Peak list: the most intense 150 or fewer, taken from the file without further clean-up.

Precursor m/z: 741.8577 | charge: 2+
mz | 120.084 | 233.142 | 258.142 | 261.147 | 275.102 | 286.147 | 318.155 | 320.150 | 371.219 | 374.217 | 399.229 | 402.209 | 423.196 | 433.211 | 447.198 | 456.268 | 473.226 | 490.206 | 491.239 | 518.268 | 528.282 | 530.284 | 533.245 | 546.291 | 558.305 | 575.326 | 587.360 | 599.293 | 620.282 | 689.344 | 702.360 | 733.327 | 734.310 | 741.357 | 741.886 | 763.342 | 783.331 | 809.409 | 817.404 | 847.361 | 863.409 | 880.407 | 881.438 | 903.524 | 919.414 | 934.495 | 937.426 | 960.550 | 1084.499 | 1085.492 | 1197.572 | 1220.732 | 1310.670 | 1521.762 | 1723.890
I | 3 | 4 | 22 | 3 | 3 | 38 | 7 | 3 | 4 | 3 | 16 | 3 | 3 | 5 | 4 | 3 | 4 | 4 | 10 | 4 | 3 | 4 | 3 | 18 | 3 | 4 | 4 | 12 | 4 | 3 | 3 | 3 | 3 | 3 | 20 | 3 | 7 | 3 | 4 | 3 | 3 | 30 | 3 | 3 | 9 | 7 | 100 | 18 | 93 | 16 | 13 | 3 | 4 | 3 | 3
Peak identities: 120.084 (imm(F)), 258.142 (a3), 399.229 (b4), 473.226 (y4-H2O), 491.239 (y4), 528.282 (b5-H2O), 546.291 (b5), 599.293 (y10++), 620.282 (y5), 880.407 (y7), 919.414 (y8-H2O), 937.426 (y8), 1084.499 (y9), 1197.572 (y10), 1310.670 (y11)
Putative IDs:
1) DGLLFGPYESQEK | confident
Modified residues: none; Theoretical neutral mass: 1481.7038 Da; Error: -2.0 ppm; Bonds covered: 7 of 12; Source protein: Dimethylglycine dehydrogenase, mitochondrial (Dmgdh, Q9DBT9); Observed mass: 1481.701 Da

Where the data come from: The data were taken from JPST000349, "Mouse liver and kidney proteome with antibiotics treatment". Origin (species): Mus musculus. Protein cleavage by trypsin. The spectra were recorded on TripleTOF 5600.